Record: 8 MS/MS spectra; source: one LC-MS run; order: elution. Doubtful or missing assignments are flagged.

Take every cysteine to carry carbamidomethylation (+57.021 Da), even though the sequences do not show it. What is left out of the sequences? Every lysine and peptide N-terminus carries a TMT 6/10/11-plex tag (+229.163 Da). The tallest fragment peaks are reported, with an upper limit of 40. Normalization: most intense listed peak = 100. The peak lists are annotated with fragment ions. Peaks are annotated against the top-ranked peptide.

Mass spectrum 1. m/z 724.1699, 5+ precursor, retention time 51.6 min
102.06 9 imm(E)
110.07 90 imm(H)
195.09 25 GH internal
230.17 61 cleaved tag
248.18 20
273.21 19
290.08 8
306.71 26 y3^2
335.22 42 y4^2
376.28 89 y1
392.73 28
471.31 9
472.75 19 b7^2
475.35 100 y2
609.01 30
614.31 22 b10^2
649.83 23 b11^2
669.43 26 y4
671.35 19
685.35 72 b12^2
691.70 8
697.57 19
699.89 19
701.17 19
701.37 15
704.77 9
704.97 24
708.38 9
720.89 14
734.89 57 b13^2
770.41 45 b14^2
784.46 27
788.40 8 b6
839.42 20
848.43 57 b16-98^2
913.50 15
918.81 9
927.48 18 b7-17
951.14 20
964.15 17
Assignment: GEATAERPGEAAVASS(+79.97)PSKANGQENGHVK 80%; alternatively GEATAERPGEAAVAS(+79.97)SPSKANGQENGHVK 5%
Protein match: Myristoylated alanine-rich C-kinase substrate (Marcks, P26645)

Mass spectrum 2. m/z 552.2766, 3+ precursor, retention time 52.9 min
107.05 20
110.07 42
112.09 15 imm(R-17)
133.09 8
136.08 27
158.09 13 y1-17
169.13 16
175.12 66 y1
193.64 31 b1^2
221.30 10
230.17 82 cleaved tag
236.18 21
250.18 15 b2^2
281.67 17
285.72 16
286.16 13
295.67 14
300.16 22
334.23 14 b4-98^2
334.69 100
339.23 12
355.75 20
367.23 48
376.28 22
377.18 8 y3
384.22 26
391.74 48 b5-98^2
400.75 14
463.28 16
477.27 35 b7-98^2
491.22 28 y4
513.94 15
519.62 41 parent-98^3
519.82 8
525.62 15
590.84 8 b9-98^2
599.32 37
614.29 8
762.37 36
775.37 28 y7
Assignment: RLVS(+79.97)DGNINSDR 99%
Formula: C61[13C]4H113N21[15N]O26P
Error: +2.5 ppm
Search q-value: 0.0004
Protein match: Spectrin beta chain, non-erythrocytic 1 (Sptbn1, Q62261)

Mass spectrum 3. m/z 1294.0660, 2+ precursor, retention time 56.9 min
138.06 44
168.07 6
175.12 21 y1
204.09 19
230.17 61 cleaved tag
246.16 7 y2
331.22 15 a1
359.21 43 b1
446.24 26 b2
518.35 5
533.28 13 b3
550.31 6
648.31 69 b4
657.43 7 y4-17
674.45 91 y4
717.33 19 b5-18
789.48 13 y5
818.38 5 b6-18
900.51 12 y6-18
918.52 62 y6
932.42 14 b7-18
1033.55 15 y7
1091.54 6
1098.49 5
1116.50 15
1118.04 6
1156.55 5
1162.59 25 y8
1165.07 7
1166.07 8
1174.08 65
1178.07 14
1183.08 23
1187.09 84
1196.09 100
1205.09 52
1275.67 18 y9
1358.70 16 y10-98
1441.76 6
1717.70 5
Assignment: ESSDSTNT(+79.97)T(+79.97)IEDEDAKAR 40%; alternatively ESSDS(+79.97)TNTT(+79.97)IEDEDAKAR 35%; alternatively ESSDST(+79.97)NTT(+79.97)IEDEDAKAR 15%; alternatively ESSDS(+79.97)TNT(+79.97)TIEDEDAKAR 5%
Protein match: Calcium/calmodulin-dependent protein kinase type II subunit beta (Camk2b, P28652)

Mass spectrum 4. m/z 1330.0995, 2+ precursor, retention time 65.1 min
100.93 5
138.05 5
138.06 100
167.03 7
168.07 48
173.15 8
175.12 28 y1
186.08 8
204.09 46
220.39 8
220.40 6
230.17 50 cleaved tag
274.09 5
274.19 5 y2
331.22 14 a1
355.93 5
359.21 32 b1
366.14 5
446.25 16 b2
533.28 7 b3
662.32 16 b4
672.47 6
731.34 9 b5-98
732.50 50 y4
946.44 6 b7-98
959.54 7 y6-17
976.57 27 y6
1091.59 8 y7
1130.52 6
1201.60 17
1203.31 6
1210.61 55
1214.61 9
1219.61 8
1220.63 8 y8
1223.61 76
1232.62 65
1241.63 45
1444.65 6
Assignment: ESSES(+79.97)TNTT(+79.97)IEDEDTKVR 25%; alternatively ESSES(+79.97)TNT(+79.97)TIEDEDTKVR 25%; alternatively ESSEST(+79.97)NTT(+79.97)IEDEDTKVR 15%; alternatively ESSES(+79.97)T(+79.97)NTTIEDEDTKVR 10%; alternatively something else 25%

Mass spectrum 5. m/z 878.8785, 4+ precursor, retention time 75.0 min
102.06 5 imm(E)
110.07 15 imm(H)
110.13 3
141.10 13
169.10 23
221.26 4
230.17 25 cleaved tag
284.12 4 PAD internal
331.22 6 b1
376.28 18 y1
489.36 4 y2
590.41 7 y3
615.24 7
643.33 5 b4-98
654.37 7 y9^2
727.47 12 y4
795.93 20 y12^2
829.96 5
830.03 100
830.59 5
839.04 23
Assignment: TQS(+79.97)DDS(+79.97)GDDDEEPAAPADNSELHHTLK 85%; alternatively something else 15%
Formula: C132[13C]8H218N36[15N]2O63P2
Error: +4.0 ppm
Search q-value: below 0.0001
Protein match: Oxysterol-binding protein 2 (Osbp2, Q5QNQ6)

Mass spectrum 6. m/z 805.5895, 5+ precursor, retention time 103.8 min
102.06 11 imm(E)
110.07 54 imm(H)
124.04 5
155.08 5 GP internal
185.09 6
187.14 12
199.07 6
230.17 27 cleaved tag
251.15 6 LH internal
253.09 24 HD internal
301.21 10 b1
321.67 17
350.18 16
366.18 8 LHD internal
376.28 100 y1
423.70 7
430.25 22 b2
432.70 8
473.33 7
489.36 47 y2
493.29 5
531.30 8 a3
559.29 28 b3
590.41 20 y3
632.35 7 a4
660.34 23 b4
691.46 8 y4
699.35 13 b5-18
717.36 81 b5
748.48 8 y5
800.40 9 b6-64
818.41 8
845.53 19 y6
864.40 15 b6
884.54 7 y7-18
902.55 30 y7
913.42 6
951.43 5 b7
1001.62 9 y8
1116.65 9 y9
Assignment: AEETGM(+15.99)SSEDDGLPRS(+79.97)PPEM(+15.99)SLLHDVGPGTTIK 55%; alternatively AEETGM(+15.99)SS(+79.97)EDDGLPRSPPEM(+15.99)SLLHDVGPGTTIK 25%; alternatively AEETGM(+15.99)SSEDDGLPRSPPEM(+15.99)S(+79.97)LLHDVGPGTTIK 15%
Protein match: Capping protein inhibiting regulator of actin like (Cracdl, E9Q3M9)

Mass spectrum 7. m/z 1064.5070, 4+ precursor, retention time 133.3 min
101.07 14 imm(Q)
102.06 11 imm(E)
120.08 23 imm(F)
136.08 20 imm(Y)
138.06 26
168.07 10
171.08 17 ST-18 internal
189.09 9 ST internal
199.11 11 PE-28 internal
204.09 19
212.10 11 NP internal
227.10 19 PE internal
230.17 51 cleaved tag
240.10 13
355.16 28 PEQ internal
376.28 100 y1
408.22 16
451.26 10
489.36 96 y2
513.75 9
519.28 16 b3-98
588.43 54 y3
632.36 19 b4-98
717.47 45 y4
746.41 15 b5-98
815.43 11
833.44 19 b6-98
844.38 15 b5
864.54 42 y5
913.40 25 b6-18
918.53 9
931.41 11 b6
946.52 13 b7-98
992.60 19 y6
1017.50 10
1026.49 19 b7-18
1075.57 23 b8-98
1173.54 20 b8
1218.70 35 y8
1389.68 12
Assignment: YGS(+79.97)LNSLESTSSSGIGSYSTQM(+15.99)SGTDNPEQFEVLK 90%
Formula: C172[13C]8H283N42[15N]2O70PS
Error: +9.0 ppm
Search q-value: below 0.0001
Protein match: Brefeldin A-inhibited guanine nucleotide-exchange protein 1 (Arfgef1, G3X9K3)

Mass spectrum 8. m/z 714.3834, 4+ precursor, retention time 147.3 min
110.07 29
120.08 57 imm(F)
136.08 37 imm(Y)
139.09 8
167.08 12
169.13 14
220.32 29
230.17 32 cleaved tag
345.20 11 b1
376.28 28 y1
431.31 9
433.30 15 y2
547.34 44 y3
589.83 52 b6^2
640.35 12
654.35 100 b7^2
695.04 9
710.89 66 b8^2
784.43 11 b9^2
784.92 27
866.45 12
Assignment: DKPTYDEIFYTLS(+79.97)PVNGK 75%; alternatively DKPTYDEIFYT(+79.97)LSPVNGK 10%; alternatively DKPTYDEIFY(+79.97)TLSPVNGK 5%
Protein match: EH domain-containing protein 1 (Ehd1, Q9WVK4)

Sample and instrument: The sample was obtained from Mus musculus. Conditions of this sample: method: TMT labelled, phosphopeptide enrichment, LC-MS/MS. Protein cleavage by trypsin. Dissociation method: HCD.